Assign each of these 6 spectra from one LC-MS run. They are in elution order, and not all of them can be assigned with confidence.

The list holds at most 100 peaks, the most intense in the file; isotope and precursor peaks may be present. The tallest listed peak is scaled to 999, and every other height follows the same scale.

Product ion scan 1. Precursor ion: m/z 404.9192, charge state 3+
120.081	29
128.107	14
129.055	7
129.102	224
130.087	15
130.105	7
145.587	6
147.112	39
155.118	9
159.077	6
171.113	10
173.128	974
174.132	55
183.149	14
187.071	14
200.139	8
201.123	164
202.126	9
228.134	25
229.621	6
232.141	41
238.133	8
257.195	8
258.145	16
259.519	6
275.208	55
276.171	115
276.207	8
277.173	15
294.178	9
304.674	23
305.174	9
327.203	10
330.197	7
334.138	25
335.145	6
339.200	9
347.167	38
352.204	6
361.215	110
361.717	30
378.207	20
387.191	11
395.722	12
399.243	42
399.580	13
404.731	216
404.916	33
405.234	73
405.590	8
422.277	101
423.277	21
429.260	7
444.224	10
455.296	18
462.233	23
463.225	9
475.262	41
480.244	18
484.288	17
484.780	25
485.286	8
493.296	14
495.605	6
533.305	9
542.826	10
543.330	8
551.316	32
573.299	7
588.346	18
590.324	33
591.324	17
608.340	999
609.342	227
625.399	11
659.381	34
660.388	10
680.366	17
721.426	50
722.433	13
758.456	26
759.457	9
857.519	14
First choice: KVQVVALKDGR (0.90)
Cleavages seen: 9 of 10; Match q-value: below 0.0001; From protein: Efflux transporter, RND family, MFP subunit (Amuc_1939, B2UNN6)
Marked peaks:
- y2, 232.141
- y3, 347.167
- y4, 475.262
- y4(2+), 238.133
- y5, 588.346
- y6, 659.381
- y6(2+), 330.197
- y7, 758.456
- y8, 857.519
- y8(2+), 429.260
- y9(2+), 493.296
- y10(2+), 542.826
- b4, 455.296
- b6, 625.399
- y4-17(2+), 229.621
- y9-18(2+), 484.288
- y9-17(2+), 484.780
- b3-17, 339.200
- p-17(3+), 399.243
- p(3+), 404.916
- p-17(3+) isotope, 399.580
- y9-17(2+) isotope, 485.286
- y10(2+) isotope, 543.330
- y6 isotope, 660.388
- y7 isotope, 759.457
Probable second peptide in the scan: SLGEFKK/2 at m/z 404.73, with y1 147.112, b2 201.123, b3 258.145, y2 275.208, y3 422.277, y4 551.316, y5 608.340, y6 721.426

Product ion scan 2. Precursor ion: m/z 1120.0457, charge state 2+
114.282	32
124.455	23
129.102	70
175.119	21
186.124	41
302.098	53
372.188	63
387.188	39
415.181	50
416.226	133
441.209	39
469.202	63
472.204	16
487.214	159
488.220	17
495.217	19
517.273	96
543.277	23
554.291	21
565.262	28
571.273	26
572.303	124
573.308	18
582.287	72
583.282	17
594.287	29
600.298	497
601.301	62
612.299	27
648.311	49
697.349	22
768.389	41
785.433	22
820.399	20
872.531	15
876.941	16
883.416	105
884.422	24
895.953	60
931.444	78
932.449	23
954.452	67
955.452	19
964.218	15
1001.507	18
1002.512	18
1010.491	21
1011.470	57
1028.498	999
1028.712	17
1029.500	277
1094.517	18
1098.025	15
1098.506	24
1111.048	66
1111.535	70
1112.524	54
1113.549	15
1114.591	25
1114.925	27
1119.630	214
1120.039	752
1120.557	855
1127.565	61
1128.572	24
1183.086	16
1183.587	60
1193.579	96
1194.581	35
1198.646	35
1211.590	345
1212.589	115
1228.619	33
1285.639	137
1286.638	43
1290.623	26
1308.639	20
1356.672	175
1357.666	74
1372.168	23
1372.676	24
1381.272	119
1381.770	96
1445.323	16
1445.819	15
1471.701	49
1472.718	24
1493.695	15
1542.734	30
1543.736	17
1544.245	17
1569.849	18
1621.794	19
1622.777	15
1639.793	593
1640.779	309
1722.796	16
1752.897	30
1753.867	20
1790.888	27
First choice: GKGEDIPADAGTVPPWMTPSGR (0.99)
Cleavages seen: 16 of 21; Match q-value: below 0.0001; From protein: Sel1 domain protein repeat-containing protein (Amuc_2163, B2UPU2)
Marked peaks:
- y1, 175.119
- y4, 416.226
- y5, 517.273
- y6, 648.311
- y8, 931.444
- y9, 1028.498
- y10, 1127.565
- y11, 1228.619
- y12, 1285.639
- y13, 1356.672
- y14, 1471.701
- y15, 1542.734
- y16, 1639.793
- y16(2+), 820.399
- y17(2+), 876.941
- b2, 186.124
- b4, 372.188
- b5, 487.214
- b6, 600.298
- b7, 697.349
- b8, 768.389
- b9, 883.416
- b10, 954.452
- b11, 1011.470
- b12, 1112.524
- b13, 1211.590
- b14, 1308.639
- y9-18, 1010.491
- y16-17, 1622.777
- b5-18, 469.202
- b6-18, 582.287
- b12-18, 1094.517
- b13-18, 1193.579
- b14-18, 1290.623
- a6, 572.303
- p-18(2+), 1111.048
- p-17(2+), 1111.535
- p(2+), 1120.039
- internal GED, 302.098
- internal PWM, 415.181
- b5 isotope, 488.220
- a6 isotope, 573.308
- b6 isotope, 601.301
- b9 isotope, 884.422
- y8 isotope, 932.449
- b10 isotope, 955.452
- y9 isotope, 1029.500
- y10 isotope, 1128.572
- b13-18 isotope, 1194.581
- b13 isotope, 1212.589
- y12 isotope, 1286.638
- y13 isotope, 1357.666
- y15 isotope, 1543.736

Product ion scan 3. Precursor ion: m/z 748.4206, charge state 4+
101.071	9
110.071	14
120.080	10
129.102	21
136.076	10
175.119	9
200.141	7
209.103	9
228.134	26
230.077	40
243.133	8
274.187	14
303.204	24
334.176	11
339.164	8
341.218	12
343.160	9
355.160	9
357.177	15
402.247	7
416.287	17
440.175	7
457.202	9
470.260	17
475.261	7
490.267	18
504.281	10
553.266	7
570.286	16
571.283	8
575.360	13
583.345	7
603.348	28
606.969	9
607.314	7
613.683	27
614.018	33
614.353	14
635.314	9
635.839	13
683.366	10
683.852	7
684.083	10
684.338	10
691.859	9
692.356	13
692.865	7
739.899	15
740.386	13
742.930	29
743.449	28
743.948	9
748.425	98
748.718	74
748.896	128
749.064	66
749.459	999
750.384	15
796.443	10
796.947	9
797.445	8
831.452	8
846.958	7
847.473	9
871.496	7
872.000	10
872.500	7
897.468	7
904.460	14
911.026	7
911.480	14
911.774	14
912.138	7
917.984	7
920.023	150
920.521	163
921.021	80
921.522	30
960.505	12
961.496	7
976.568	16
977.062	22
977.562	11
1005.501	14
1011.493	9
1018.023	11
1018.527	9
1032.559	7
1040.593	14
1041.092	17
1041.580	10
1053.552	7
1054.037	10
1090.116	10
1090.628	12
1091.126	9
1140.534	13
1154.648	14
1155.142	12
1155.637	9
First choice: DNLNLIEVQIPAADPAKREETKAILTK (0.90)
Cleavages seen: 11 of 26; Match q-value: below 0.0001; From protein: Multifunctional fusion protein (secD, B2UL50)
Marked peaks:
- y13(2+), 742.930
- y16(2+), 871.496
- y17(2+), 920.023
- y17(3+), 613.683
- y18(2+), 976.568
- y19(2+), 1040.593
- y20(2+), 1090.116
- y21(2+), 1154.648
- b2, 230.077
- b3, 343.160
- b4, 457.202
- b5, 570.286
- b6, 683.366
- b8, 911.480
- y1-18, 129.102
- y17-18(2+), 911.026
- b4-17, 440.175
- b5-17, 553.266
- internal EVQ-18, 339.164
- internal LNL, 341.218
- internal PAAD, 355.160
- internal EVQ, 357.177
- internal NLIE, 470.260
- Imm-Q, 101.071
- y17(3+) isotope, 614.018
- y17(3+) 2nd isotope, 614.353
- y16(2+) isotope, 872.000
- y16(2+) 2nd isotope, 872.500
- y17(2+) isotope, 920.521
- y17(2+) 2nd isotope, 921.021
- y17(2+) 3rd isotope, 921.522
- y18(2+) isotope, 977.062
- y18(2+) 2nd isotope, 977.562
- y19(2+) isotope, 1041.092
- y21(2+) isotope, 1155.142
- y21(2+) 2nd isotope, 1155.637

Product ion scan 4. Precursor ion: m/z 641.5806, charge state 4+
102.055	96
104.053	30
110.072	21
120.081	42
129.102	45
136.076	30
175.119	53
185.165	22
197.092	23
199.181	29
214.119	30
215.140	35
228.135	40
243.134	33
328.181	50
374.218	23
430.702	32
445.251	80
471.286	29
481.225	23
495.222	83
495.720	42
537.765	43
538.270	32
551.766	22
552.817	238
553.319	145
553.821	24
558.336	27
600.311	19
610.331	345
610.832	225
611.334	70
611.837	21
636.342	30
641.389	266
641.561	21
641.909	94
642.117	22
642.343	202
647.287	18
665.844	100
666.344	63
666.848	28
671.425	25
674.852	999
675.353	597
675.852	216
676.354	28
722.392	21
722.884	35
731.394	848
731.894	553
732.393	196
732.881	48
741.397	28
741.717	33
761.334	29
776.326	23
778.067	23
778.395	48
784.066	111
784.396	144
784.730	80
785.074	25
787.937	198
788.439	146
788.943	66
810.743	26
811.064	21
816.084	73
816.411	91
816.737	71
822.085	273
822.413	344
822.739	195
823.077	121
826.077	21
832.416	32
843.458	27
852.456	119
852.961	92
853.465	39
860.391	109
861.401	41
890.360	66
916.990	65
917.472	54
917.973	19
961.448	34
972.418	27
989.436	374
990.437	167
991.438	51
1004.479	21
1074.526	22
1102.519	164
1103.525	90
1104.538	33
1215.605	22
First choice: VNERTMEELLEDYNRLIAQAR (0.99)
Cleavages seen: 15 of 20; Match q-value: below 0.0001; From protein: Dihydrolipoamide acetyltransferase component of pyruvate dehydrogenase complex (Amuc_0885, B2UQI3)
Marked peaks:
- y1, 175.119
- y3, 374.218
- y4, 445.251
- y5, 558.336
- y6, 671.425
- y8(2+), 471.286
- y9(2+), 552.817
- y10(2+), 610.331
- y11(2+), 674.852
- y12(2+), 731.394
- y13(2+), 787.937
- y14(2+), 852.456
- y19(3+), 784.066
- y20(3+), 822.085
- b2, 214.119
- b5, 600.311
- b7, 860.391
- b7(2+), 430.702
- b8, 989.436
- b8(2+), 495.222
- b9, 1102.519
- b9(2+), 551.766
- b10, 1215.605
- y11-18(2+), 665.844
- y12-18(2+), 722.392
- y12-17(2+), 722.884
- y14-18(2+), 843.458
- b2-17, 197.092
- b8-17, 972.418
- a9, 1074.526
- internal EL-28, 215.140
- internal EL, 243.134
- Imm-E, 102.055
- Imm-M, 104.053
- Imm-Y, 136.076
- b8(2+) isotope, 495.720
- y9(2+) isotope, 553.319
- y9(2+) 2nd isotope, 553.821
- y10(2+) isotope, 610.832
- y10(2+) 2nd isotope, 611.334
- y10(2+) 3rd isotope, 611.837
- y11-18(2+) isotope, 666.344
- y11-18(2+) 2nd isotope, 666.848
- y11(2+) isotope, 675.353
- y11(2+) 2nd isotope, 675.852
- y11(2+) 3rd isotope, 676.354
- y12(2+) isotope, 731.894
- y12(2+) 2nd isotope, 732.393
- y19(3+) isotope, 784.396
- y19(3+) 2nd isotope, 784.730
- y13(2+) isotope, 788.439
- y13(2+) 2nd isotope, 788.943
- y20(3+) isotope, 822.413
- y14(2+) isotope, 852.961
- y14(2+) 2nd isotope, 853.465
- b7 isotope, 861.401
- b8 isotope, 990.437
- b8 2nd isotope, 991.438
- b9 isotope, 1103.525

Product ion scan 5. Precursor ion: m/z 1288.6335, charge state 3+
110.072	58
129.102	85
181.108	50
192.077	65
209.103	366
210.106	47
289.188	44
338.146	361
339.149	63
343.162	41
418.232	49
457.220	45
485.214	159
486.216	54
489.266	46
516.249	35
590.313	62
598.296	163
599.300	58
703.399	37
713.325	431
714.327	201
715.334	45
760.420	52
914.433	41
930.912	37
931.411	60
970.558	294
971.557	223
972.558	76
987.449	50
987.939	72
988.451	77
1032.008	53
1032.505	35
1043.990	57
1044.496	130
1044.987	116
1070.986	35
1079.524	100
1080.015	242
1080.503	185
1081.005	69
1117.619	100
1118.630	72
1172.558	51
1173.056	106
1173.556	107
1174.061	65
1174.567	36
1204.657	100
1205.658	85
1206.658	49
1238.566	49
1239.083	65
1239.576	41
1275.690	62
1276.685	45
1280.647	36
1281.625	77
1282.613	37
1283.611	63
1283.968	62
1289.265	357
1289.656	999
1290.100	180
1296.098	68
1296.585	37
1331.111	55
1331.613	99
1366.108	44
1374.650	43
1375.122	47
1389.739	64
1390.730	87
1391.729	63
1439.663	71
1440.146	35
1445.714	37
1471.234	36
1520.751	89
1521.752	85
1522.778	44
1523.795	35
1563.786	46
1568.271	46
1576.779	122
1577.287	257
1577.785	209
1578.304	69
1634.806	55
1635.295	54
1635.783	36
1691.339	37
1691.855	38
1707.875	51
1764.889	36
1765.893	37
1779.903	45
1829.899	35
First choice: AHEFLDPDAEGVTHPDELLAWMNASFPLGLTAEAAK (0.90)
Cleavages seen: 21 of 35; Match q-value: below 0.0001; From protein: Protein translocase subunit SecA (secA, B2UPV6)
Marked peaks:
- y3, 289.188
- y4, 418.232
- y5, 489.266
- y6, 590.313
- y7, 703.399
- y8, 760.420
- y10, 970.558
- y11, 1117.619
- y12, 1204.657
- y13, 1275.690
- y14, 1389.739
- b2, 209.103
- b3, 338.146
- b4, 485.214
- b5, 598.296
- b6, 713.325
- b17(2+), 930.912
- b18(2+), 987.449
- b19(2+), 1043.990
- b20(2+), 1079.524
- b21(2+), 1172.558
- y1-18, 129.102
- a2, 181.108
- a4, 457.220
- internal AEAA, 343.162
- Imm-H, 110.072
- b2 isotope, 210.106
- b3 isotope, 339.149
- b4 isotope, 486.216
- b5 isotope, 599.300
- b6 isotope, 714.327
- b6 2nd isotope, 715.334
- b17(2+) isotope, 931.411
- y10 isotope, 971.557
- y10 2nd isotope, 972.558
- b19(2+) isotope, 1044.496
- y11 isotope, 1118.630
- b21(2+) isotope, 1173.056
- b21(2+) 2nd isotope, 1173.556
- b21(2+) 3rd isotope, 1174.061
- y12 isotope, 1205.658
- y12 2nd isotope, 1206.658
- y13 isotope, 1276.685
- y14 isotope, 1390.730
- y14 2nd isotope, 1391.729

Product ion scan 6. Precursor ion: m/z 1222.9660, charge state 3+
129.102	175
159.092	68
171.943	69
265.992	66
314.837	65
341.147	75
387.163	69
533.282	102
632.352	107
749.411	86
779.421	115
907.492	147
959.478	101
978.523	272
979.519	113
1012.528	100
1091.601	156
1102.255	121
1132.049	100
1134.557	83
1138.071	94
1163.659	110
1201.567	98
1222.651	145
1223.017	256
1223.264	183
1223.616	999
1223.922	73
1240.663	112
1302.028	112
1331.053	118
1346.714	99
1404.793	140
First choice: GAEVIAHAPSIATQEYGNPDQLIEAIAQFVNMLR (0.60)
Marked peaks:
- y4, 533.282
- y5, 632.352
- y6, 779.421
- y7, 907.492
- y8, 978.523
- y9, 1091.601
- y12, 1404.793
- b14, 1346.714
- b22(2+), 1132.049
- internal PDQ, 341.147
- y8 isotope, 979.519

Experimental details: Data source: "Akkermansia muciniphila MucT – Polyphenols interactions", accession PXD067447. Sample origin: Akkermansia muciniphila ATCC BAA-835. Recorded for this sample: strain: MucT (ATCC BAA-835); material: cells; medium: basal medium; treatment: vehicle control; time: 12 h. The protease here was trypsin. Tandem mass spectra were obtained on Orbitrap Exploris 480 by means of HCD fragmentation.